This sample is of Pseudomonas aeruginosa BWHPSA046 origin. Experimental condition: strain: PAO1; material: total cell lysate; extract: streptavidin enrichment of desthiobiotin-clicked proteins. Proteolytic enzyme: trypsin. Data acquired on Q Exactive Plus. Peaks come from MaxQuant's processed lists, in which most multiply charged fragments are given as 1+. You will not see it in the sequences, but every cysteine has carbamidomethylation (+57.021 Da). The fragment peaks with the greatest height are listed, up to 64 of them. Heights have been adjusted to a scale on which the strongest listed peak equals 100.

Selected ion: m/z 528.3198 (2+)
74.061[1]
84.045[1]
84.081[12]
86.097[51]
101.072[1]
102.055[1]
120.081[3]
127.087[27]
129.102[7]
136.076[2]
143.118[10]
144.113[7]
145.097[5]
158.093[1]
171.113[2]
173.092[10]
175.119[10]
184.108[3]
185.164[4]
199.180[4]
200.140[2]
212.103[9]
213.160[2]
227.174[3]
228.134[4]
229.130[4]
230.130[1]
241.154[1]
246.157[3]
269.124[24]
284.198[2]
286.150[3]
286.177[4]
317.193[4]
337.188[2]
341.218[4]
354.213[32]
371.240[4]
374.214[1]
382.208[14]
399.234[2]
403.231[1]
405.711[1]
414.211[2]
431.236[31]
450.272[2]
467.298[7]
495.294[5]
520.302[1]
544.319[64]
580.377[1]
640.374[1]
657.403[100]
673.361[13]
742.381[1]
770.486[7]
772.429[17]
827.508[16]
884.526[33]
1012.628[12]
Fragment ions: y1 +R = 175.119, y2 +A = 246.157, y3 +A = 317.193, y4 +N = 431.236, y5 +I = 544.319, y6 +L = 657.403, y7 +I = 770.486, y8 +G = 827.508, y9 +G = 884.526, b2 +K[Carbamyl]G = 229.130, b3 +G = 286.150, b4 +I = 399.234, y1-NH3 = 158.093, y4-NH3 = 414.211, y6-NH3 = 640.374, b2-NH3 = 212.103, b3-NH3 = 269.124, b4-NH3 = 382.208, b5-NH3 = 495.294, a1 = 144.113, a4 = 371.240, internal GI-CO = 143.118, internal GI = 171.113, internal IL-CO = 199.180, internal IN-CO = 200.140, internal IL = 227.174, internal IN = 228.134, internal GIL = 284.198, internal LIN = 341.218, immonium L/I = 86.097
Match: K[Carbamyl]GGILINAAR 75% / [Carbamyl]-KGGILINAAR 15%
Protein match: D-3-phosphoglycerate dehydrogenase (serA, A0A077JKG5)
Residues: 231-240
Species: Pseudomonas aeruginosa